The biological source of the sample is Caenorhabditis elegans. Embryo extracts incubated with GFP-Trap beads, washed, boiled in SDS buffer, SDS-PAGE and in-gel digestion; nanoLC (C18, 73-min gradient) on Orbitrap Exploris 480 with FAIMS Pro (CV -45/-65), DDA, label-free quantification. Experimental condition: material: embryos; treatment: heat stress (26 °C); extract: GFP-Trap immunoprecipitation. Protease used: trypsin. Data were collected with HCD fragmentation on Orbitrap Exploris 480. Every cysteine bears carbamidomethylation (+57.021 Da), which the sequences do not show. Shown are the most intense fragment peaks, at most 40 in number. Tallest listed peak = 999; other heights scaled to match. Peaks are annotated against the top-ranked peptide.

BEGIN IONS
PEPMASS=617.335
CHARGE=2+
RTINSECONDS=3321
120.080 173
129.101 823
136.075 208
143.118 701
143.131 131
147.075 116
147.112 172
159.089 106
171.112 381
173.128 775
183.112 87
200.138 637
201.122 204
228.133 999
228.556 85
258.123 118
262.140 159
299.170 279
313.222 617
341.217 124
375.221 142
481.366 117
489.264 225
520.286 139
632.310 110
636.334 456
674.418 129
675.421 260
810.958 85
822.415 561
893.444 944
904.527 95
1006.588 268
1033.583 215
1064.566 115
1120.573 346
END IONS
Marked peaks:
y1: 147.112
y2: 262.140
y3: 375.221
y4: 489.264
y5: 636.334
y6: 822.415
y7: 893.444
y10: 1120.573
b2: 171.112
b3: 228.133
b4: 341.217
y1-H2O: 129.101
a2: 143.118
a3: 200.138
a4: 313.222
int AW: 258.123
int GGIA: 299.170
immonium F: 120.080
immonium W: 159.089
Assignment: LGGIAWFNIDK
Estimated probability: 0.99
Matched intensity: 72%
Bonds covered: 10 of 10
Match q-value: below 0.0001
From protein: NR LBD domain-containing protein (CELE_Y39E4B.10, A0A679L8N0)
Location: 246-256
Neutral mass: 1232.655 Da